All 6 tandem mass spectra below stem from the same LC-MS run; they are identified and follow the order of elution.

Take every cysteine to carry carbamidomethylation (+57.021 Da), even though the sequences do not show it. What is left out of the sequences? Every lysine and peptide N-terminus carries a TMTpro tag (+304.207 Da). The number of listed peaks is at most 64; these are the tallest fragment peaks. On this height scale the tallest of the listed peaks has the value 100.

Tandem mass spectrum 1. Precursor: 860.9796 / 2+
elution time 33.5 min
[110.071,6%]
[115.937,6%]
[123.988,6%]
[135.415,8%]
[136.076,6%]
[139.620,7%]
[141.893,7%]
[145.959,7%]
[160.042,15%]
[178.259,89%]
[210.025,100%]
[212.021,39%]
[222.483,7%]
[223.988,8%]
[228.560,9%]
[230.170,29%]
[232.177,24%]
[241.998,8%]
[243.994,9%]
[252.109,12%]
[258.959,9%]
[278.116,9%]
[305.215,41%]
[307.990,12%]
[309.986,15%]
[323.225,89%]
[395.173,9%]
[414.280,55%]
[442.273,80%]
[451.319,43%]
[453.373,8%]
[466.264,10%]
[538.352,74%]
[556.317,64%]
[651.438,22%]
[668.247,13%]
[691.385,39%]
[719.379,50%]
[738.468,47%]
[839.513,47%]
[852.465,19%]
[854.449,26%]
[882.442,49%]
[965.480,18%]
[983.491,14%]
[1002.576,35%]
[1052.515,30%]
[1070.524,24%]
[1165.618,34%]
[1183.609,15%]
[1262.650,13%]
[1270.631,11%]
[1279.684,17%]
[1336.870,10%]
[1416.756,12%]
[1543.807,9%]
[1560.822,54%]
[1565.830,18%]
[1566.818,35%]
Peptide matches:
- HNYYTSISK, secure, 99%
Ion assignments:
[110.071,6%] (Imm-H)
[115.937,6%] (?)
[123.988,6%] (?)
[135.415,8%] (?)
[136.076,6%] (Imm-Y)
[139.620,7%] (?)
[141.893,7%] (?)
[145.959,7%] (?)
[160.042,15%] (?)
[178.259,89%] (?)
[210.025,100%] (?)
[212.021,39%] (?)
[222.483,7%] (?)
[223.988,8%] (?)
[228.560,9%] (?)
[230.170,29%] (?)
[232.177,24%] (?)
[241.998,8%] (?)
[243.994,9%] (?)
[252.109,12%] (?)
[258.959,9%] (?)
[278.116,9%] (?)
[305.215,41%] (whole tag)
[307.990,12%] (?)
[309.986,15%] (?)
[323.225,89%] (?)
[395.173,9%] (?)
[414.280,55%] (a1)
[442.273,80%] (b1)
[451.319,43%] (y1)
[453.373,8%] (?)
[466.264,10%] (?)
[538.352,74%] (y2)
[556.317,64%] (b2)
[651.438,22%] (y3)
[668.247,13%] (?)
[691.385,39%] (a3)
[719.379,50%] (b3)
[738.468,47%] (y4)
[839.513,47%] (y5)
[852.465,19%] (parent-17(2+))
[854.449,26%] (a4)
[882.442,49%] (b4)
[965.480,18%] (b5-18)
[983.491,14%] (b5)
[1002.576,35%] (y6)
[1052.515,30%] (b6-18)
[1070.524,24%] (b6)
[1165.618,34%] (?)
[1183.609,15%] (b7)
[1262.650,13%] (y8-17)
[1270.631,11%] (b8)
[1279.684,17%] (y8)
[1336.870,10%] (?)
[1416.756,12%] (?)
[1543.807,9%] (?)
[1560.822,54%] (?)
[1565.830,18%] (?)
[1566.818,35%] (?)

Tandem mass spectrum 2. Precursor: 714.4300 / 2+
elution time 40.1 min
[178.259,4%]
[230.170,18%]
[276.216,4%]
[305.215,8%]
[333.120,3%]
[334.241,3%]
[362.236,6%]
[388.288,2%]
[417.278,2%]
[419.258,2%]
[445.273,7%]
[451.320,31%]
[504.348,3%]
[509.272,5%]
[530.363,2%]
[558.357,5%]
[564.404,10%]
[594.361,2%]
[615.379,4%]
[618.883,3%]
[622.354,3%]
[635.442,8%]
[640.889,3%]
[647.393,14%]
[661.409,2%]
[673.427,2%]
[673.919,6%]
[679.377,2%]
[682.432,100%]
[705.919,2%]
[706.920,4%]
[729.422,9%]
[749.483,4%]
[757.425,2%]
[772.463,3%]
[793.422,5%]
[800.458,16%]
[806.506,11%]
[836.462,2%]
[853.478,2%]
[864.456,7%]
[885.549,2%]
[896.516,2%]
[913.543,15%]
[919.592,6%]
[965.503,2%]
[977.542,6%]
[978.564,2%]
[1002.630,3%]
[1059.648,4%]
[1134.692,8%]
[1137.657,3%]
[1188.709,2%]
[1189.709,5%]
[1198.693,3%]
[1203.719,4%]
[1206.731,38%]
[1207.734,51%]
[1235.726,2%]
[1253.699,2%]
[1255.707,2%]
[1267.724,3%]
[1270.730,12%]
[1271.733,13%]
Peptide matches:
- GM[Oxidation]LGNAIK, secure, 99%
Ion assignments:
[178.259,4%] (?)
[230.170,18%] (?)
[276.216,4%] (?)
[305.215,8%] (whole tag)
[333.120,3%] (?)
[334.241,3%] (a1)
[362.236,6%] (b1)
[388.288,2%] (?)
[417.278,2%] (?)
[419.258,2%] (?)
[445.273,7%] (b2-64)
[451.320,31%] (y1)
[504.348,3%] (?)
[509.272,5%] (b2)
[530.363,2%] (?)
[558.357,5%] (b3-64)
[564.404,10%] (y2)
[594.361,2%] (a3)
[615.379,4%] (b4-64)
[618.883,3%] (?)
[622.354,3%] (b3)
[635.442,8%] (y3)
[640.889,3%] (?)
[647.393,14%] (?)
[661.409,2%] (?)
[673.427,2%] (?)
[673.919,6%] (?)
[679.377,2%] (b4)
[682.432,100%] (parent-64(2+))
[705.919,2%] (parent-17(2+))
[706.920,4%] (?)
[729.422,9%] (b5-64)
[749.483,4%] (y4)
[757.425,2%] (?)
[772.463,3%] (?)
[793.422,5%] (b5)
[800.458,16%] (b6-64)
[806.506,11%] (y5)
[836.462,2%] (a6)
[853.478,2%] (?)
[864.456,7%] (b6)
[885.549,2%] (?)
[896.516,2%] (?)
[913.543,15%] (b7-64)
[919.592,6%] (y6)
[965.503,2%] (?)
[977.542,6%] (b7)
[978.564,2%] (?)
[1002.630,3%] (y7-64)
[1059.648,4%] (?)
[1134.692,8%] (?)
[1137.657,3%] (?)
[1188.709,2%] (?)
[1189.709,5%] (?)
[1198.693,3%] (?)
[1203.719,4%] (?)
[1206.731,38%] (?)
[1207.734,51%] (?)
[1235.726,2%] (?)
[1253.699,2%] (?)
[1255.707,2%] (?)
[1267.724,3%] (?)
[1270.730,12%] (?)
[1271.733,13%] (?)

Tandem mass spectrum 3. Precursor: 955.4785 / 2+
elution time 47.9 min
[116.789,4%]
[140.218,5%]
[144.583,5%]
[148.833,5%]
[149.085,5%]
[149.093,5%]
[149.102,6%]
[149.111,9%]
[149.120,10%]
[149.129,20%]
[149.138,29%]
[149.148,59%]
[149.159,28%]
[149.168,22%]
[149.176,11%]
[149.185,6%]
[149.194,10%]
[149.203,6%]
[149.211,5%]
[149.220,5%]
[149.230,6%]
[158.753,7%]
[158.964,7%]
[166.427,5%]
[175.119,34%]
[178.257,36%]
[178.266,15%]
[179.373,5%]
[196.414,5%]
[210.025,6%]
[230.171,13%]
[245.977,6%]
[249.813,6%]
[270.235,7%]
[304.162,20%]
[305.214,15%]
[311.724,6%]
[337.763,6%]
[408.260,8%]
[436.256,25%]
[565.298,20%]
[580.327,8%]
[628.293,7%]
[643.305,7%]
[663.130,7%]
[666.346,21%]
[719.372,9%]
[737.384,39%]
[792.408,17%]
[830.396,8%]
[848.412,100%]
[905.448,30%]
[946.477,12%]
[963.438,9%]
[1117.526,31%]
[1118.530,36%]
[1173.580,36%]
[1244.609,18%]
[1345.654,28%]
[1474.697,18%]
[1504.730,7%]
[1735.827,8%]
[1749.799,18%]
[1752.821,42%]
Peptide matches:
- METAPIDTSNIEER, secure, 99%
Ion assignments:
[116.789,4%] (?)
[140.218,5%] (?)
[144.583,5%] (?)
[148.833,5%] (?)
[149.085,5%] (?)
[149.093,5%] (?)
[149.102,6%] (?)
[149.111,9%] (?)
[149.120,10%] (?)
[149.129,20%] (?)
[149.138,29%] (?)
[149.148,59%] (?)
[149.159,28%] (?)
[149.168,22%] (?)
[149.176,11%] (?)
[149.185,6%] (?)
[149.194,10%] (?)
[149.203,6%] (?)
[149.211,5%] (?)
[149.220,5%] (?)
[149.230,6%] (?)
[158.753,7%] (?)
[158.964,7%] (?)
[166.427,5%] (?)
[175.119,34%] (y1)
[178.257,36%] (?)
[178.266,15%] (?)
[179.373,5%] (?)
[196.414,5%] (?)
[210.025,6%] (?)
[230.171,13%] (?)
[245.977,6%] (?)
[249.813,6%] (?)
[270.235,7%] (?)
[304.162,20%] (y2)
[305.214,15%] (whole tag)
[311.724,6%] (?)
[337.763,6%] (?)
[408.260,8%] (a1)
[436.256,25%] (b1)
[565.298,20%] (b2)
[580.327,8%] (?)
[628.293,7%] (internal-PIDTSN)
[643.305,7%] (y5-17)
[663.130,7%] (?)
[666.346,21%] (b3)
[719.372,9%] (b4-18)
[737.384,39%] (b4)
[792.408,17%] (?)
[830.396,8%] (y7-18)
[848.412,100%] (y7)
[905.448,30%] (?)
[946.477,12%] (parent-18(2+))
[963.438,9%] (y8)
[1117.526,31%] (?)
[1118.530,36%] (?)
[1173.580,36%] (y10)
[1244.609,18%] (y11)
[1345.654,28%] (y12)
[1474.697,18%] (y13)
[1504.730,7%] (?)
[1735.827,8%] (b13)
[1749.799,18%] (?)
[1752.821,42%] (?)
Likely also present: STSPDPDWSSQLER, charge 2, m/z 954.97; its peaks: b3 580.327, b5 792.408, y7 905.448, y9 1117.526

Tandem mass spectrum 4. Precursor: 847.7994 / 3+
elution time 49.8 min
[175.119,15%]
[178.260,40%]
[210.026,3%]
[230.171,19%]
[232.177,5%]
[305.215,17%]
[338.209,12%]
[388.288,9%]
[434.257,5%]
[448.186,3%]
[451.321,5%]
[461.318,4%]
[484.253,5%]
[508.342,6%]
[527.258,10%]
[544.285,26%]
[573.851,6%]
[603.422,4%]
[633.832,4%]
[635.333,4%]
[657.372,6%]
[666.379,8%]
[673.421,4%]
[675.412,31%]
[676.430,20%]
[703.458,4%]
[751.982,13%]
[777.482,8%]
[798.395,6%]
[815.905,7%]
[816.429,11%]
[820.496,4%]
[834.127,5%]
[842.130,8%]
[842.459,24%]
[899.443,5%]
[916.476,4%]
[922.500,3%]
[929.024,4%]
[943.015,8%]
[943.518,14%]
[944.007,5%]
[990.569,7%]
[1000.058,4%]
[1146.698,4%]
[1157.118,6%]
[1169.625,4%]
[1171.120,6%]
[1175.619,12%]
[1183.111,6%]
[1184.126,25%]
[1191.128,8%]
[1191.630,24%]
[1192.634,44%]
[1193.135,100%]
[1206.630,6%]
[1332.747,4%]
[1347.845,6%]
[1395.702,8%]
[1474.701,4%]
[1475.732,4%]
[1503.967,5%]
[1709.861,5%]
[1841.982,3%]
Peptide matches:
- RVDQNWYEGKIPGTNR, probable, 90%
Ion assignments:
[175.119,15%] (y1)
[178.260,40%] (?)
[210.026,3%] (?)
[230.171,19%] (?)
[232.177,5%] (?)
[305.215,17%] (whole tag)
[338.209,12%] (b3(2+))
[388.288,9%] (?)
[434.257,5%] (?)
[448.186,3%] (?)
[451.321,5%] (?)
[461.318,4%] (b1)
[484.253,5%] (?)
[508.342,6%] (?)
[527.258,10%] (y5-17)
[544.285,26%] (y5)
[573.851,6%] (y8(2+))
[603.422,4%] (?)
[633.832,4%] (b7(2+))
[635.333,4%] (?)
[657.372,6%] (y6)
[666.379,8%] (?)
[673.421,4%] (?)
[675.412,31%] (b3)
[676.430,20%] (?)
[703.458,4%] (?)
[751.982,13%] (?)
[777.482,8%] (?)
[798.395,6%] (?)
[815.905,7%] (?)
[816.429,11%] (?)
[820.496,4%] (?)
[834.127,5%] (?)
[842.130,8%] (parent-17(3+))
[842.459,24%] (?)
[899.443,5%] (?)
[916.476,4%] (?)
[922.500,3%] (?)
[929.024,4%] (?)
[943.015,8%] (b10(2+))
[943.518,14%] (b10(2+) iso1)
[944.007,5%] (?)
[990.569,7%] (?)
[1000.058,4%] (?)
[1146.698,4%] (y8)
[1157.118,6%] (?)
[1169.625,4%] (?)
[1171.120,6%] (?)
[1175.619,12%] (b15-17(2+))
[1183.111,6%] (?)
[1184.126,25%] (?)
[1191.128,8%] (?)
[1191.630,24%] (?)
[1192.634,44%] (?)
[1193.135,100%] (?)
[1206.630,6%] (?)
[1332.747,4%] (?)
[1347.845,6%] (?)
[1395.702,8%] (b8)
[1474.701,4%] (?)
[1475.732,4%] (?)
[1503.967,5%] (?)
[1709.861,5%] (?)
[1841.982,3%] (?)
Likely also present: ESNYTKPGGTLEPPVKTPAGK, charge 4, m/z 847.75; its peaks: y1 451.321, y2 508.342, b3 635.333, y4 676.430, y5 777.482, b4 798.395, b5 899.443

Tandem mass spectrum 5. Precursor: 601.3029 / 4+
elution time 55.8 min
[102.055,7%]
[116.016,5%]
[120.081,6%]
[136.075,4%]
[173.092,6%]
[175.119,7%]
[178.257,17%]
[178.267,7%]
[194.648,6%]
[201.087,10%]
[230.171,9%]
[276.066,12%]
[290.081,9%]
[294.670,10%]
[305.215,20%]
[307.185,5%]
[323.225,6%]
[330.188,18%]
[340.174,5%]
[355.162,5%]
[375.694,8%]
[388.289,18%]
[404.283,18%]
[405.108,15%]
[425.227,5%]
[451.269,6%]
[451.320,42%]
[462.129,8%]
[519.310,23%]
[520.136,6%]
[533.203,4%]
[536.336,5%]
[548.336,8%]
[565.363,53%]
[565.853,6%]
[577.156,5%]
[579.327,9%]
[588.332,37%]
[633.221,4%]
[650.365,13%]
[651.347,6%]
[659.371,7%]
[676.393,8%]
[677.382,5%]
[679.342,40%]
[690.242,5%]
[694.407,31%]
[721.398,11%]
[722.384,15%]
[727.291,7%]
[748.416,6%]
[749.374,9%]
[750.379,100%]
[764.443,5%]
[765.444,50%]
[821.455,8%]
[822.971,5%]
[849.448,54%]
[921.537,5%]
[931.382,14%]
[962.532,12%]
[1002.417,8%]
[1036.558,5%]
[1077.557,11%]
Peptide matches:
- VDCAVLDCEDGVAENK, secure, 99%
Ion assignments:
[102.055,7%] (Imm-E)
[116.016,5%] (?)
[120.081,6%] (?)
[136.075,4%] (?)
[173.092,6%] (internal-AE-28)
[175.119,7%] (?)
[178.257,17%] (?)
[178.267,7%] (?)
[194.648,6%] (?)
[201.087,10%] (internal-AE)
[230.171,9%] (?)
[276.066,12%] (internal-DC)
[290.081,9%] (internal-CE)
[294.670,10%] (?)
[305.215,20%] (whole tag)
[307.185,5%] (?)
[323.225,6%] (?)
[330.188,18%] (?)
[340.174,5%] (?)
[355.162,5%] (?)
[375.694,8%] (?)
[388.289,18%] (?)
[404.283,18%] (b1)
[405.108,15%] (internal-DCE)
[425.227,5%] (?)
[451.269,6%] (?)
[451.320,42%] (y1)
[462.129,8%] (internal-CEDG)
[519.310,23%] (b2)
[520.136,6%] (internal-DCED)
[533.203,4%] (?)
[536.336,5%] (?)
[548.336,8%] (y2-17)
[565.363,53%] (y2)
[565.853,6%] (?)
[577.156,5%] (?)
[579.327,9%] (?)
[588.332,37%] (?)
[633.221,4%] (?)
[650.365,13%] (?)
[651.347,6%] (a3)
[659.371,7%] (?)
[676.393,8%] (y3-18)
[677.382,5%] (y3-17)
[679.342,40%] (b3)
[690.242,5%] (?)
[694.407,31%] (y3)
[721.398,11%] (?)
[722.384,15%] (a4)
[727.291,7%] (?)
[748.416,6%] (y4-17)
[749.374,9%] (?)
[750.379,100%] (b4)
[764.443,5%] (?)
[765.444,50%] (y4)
[821.455,8%] (a5)
[822.971,5%] (?)
[849.448,54%] (b5)
[921.537,5%] (y6)
[931.382,14%] (?)
[962.532,12%] (b6)
[1002.417,8%] (?)
[1036.558,5%] (y7)
[1077.557,11%] (b7)

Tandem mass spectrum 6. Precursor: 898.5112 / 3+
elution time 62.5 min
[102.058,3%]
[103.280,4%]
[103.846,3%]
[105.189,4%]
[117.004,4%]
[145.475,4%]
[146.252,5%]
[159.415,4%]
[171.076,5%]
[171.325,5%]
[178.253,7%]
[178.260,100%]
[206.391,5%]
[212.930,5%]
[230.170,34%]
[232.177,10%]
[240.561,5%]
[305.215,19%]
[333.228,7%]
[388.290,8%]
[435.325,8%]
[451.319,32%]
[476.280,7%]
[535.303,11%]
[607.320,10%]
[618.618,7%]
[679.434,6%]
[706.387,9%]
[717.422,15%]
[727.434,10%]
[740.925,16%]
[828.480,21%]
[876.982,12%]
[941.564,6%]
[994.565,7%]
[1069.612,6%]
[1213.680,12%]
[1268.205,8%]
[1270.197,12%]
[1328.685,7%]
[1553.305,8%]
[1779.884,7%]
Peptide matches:
- GNMVKLNDGSQITFEK, secure, 99%
Ion assignments:
[102.058,3%] (?)
[103.280,4%] (?)
[103.846,3%] (?)
[105.189,4%] (?)
[117.004,4%] (?)
[145.475,4%] (?)
[146.252,5%] (?)
[159.415,4%] (?)
[171.076,5%] (?)
[171.325,5%] (?)
[178.253,7%] (?)
[178.260,100%] (?)
[206.391,5%] (?)
[212.930,5%] (?)
[230.170,34%] (?)
[232.177,10%] (?)
[240.561,5%] (?)
[305.215,19%] (whole tag)
[333.228,7%] (?)
[388.290,8%] (?)
[435.325,8%] (?)
[451.319,32%] (y1)
[476.280,7%] (b2)
[535.303,11%] (?)
[607.320,10%] (b3)
[618.618,7%] (?)
[679.434,6%] (?)
[706.387,9%] (b4)
[717.422,15%] (?)
[727.434,10%] (y3)
[740.925,16%] (b8(2+))
[828.480,21%] (y4)
[876.982,12%] (b11(2+))
[941.564,6%] (y5)
[994.565,7%] (y12(2+))
[1069.612,6%] (y6)
[1213.680,12%] (y8)
[1268.205,8%] (?)
[1270.197,12%] (?)
[1328.685,7%] (?)
[1553.305,8%] (?)
[1779.884,7%] (?)

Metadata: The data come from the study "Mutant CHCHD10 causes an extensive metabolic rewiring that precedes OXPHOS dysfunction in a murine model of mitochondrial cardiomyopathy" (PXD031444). This one is from Mus musculus. The sample: material: heart. Digestion: trypsin. Instrument: Orbitrap Fusion Lumos (fragmentation by HCD).